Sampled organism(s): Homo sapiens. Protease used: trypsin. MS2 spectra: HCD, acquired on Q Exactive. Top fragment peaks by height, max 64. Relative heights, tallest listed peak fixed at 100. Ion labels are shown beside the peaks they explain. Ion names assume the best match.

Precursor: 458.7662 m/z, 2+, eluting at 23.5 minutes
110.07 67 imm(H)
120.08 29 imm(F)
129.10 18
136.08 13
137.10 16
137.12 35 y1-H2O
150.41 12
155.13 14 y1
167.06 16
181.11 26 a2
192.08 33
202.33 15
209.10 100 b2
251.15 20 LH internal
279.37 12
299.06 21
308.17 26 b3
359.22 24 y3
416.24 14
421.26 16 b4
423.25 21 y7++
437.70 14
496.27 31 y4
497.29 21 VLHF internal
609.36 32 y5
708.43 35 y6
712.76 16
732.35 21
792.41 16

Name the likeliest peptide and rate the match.
  AHVLHFGK(+8) - very high, 99%

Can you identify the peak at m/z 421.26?
m/z 421.26 corresponds to b4, i.e. the first 4 residues (AHVL), charge 1+.

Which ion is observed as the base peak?
The peak at m/z 209.10 is assigned to b2, which represents the first 2 residues (AH), charge 1+.

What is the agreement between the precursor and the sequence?
The calculated value is m/z 458.7658, and the resulting error is +0.9 ppm.